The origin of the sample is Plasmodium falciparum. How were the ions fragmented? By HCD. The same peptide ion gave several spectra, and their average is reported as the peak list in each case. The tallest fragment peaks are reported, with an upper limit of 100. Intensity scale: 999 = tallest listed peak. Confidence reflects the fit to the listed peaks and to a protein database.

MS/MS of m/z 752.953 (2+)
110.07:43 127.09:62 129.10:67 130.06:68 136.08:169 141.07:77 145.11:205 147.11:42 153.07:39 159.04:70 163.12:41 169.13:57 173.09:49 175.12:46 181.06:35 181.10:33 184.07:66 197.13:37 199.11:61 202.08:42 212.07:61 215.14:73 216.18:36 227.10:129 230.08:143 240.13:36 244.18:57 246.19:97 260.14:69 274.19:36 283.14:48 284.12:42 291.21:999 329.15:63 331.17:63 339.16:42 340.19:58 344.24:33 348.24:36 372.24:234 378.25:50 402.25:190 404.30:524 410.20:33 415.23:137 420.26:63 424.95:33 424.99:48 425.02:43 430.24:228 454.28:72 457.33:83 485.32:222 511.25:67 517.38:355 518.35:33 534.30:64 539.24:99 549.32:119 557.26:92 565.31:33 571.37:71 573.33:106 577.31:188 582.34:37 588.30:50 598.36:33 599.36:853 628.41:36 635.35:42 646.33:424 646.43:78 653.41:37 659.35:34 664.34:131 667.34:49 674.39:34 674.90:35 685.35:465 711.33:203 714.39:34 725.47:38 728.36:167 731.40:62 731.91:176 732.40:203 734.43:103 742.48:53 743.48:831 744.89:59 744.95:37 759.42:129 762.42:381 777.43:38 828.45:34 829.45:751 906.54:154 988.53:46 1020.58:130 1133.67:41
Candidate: (itraq4)-VQLNYPELIK(itraq4)
How sure: confident
Modified residues: an iTRAQ 4-plex tag on the N-terminus and an iTRAQ 4-plex tag on K10
Calculated mass: 1503.8904 Da
Share of listed intensity explained: 48%
Bonds covered: 9 of 9
Order taken from the database: none
Peak identities:
| m/z | ion |
|---|---|
| 291.21 | y1 |
| 404.30 | y2 |
| 517.38 | y3 |
| 646.43 | y4 |
| 743.48 | y5 |
| 906.54 | y6 |
| 1020.58 | y7 |
| 1133.67 | y8 |
| 244.18 | b1 |
| 372.24 | b2 |
| 485.32 | b3 |
| 599.36 | b4 |
| 762.42 | b5 |
| 988.53 | b7 |
| 274.19 | y1-17 |
| 628.41 | y4-18 |
| 725.47 | y5-18 |
| 582.34 | b4-17 |
| 216.18 | a1 |
| 344.24 | a2 |
| 457.33 | a3 |
| 571.37 | a4 |
| 734.43 | a5 |
| 199.11 | internal PE-28 |
| 227.10 | internal PE |
| 340.19 | internal PEL |
| 136.08 | imm(Y) |
| 145.11 | tag ion |